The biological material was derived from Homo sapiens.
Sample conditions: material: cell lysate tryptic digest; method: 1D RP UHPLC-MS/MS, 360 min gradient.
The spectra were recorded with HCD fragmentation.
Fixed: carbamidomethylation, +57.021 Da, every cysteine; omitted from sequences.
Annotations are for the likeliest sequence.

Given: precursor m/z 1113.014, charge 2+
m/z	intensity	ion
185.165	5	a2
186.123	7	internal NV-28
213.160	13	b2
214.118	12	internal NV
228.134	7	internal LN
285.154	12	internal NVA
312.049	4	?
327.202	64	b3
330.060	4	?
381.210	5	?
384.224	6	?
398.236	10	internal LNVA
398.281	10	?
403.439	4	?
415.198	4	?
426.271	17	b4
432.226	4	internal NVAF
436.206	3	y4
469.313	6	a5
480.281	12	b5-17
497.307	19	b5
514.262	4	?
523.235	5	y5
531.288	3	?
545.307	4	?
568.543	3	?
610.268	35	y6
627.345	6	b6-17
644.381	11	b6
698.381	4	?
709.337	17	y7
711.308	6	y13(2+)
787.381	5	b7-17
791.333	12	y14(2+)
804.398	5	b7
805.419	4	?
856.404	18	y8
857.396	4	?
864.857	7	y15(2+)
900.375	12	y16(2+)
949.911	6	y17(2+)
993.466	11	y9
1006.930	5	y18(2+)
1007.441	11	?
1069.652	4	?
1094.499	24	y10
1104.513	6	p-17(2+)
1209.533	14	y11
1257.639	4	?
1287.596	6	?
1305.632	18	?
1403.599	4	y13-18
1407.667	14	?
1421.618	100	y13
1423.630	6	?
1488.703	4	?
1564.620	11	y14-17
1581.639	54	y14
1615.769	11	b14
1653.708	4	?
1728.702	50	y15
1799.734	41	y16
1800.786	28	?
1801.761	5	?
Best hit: VLNVAFCPDDTHFVSSSSDK
Certainty: high, 99%
PTMs: only the fixed ones; Chemical formula: C96H145N25O34S; Backbone bonds with an ion: 14 of 19; Neutral mass: 2224.013 Da; Order taken from the database: V1-L2, P8-D9, S17-K20